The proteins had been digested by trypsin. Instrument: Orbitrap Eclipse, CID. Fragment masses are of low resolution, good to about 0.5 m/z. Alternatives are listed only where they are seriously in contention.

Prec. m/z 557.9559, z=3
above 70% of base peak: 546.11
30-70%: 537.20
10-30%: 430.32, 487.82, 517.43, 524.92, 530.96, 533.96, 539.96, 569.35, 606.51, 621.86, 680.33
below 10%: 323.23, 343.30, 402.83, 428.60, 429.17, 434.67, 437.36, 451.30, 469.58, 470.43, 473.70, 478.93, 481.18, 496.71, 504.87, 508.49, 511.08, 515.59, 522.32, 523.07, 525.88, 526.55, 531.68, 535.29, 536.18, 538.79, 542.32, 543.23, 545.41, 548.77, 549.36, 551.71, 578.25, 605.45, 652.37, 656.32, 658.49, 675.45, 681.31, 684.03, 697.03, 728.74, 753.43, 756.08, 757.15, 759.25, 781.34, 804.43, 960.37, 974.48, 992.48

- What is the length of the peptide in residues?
  Residue count: 13.

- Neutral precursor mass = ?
  First m/z − 1.00728, then × 3: 1670.846 Da.

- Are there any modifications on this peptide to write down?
  Yes, this peptide has a TMTpro tag on the N-terminus.

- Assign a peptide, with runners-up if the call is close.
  {"[TMTpro]-ETAPTSTYSSPAR": "99%"}

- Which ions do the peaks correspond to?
  343.30 y(3); 430.32 y(4); 487.82 b(7)-H2O++; 517.43 y(5); 524.92 y(10)-H2O++; 533.96 y(10)++; 569.35 y(11)++ or b(8)-H2O++; 606.51 b(3); 621.86 b(9)++; 680.33 y(6); 681.31 y(6) 13C; 781.34 y(7); 804.43 b(5)

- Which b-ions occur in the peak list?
  b3, b5 and b9.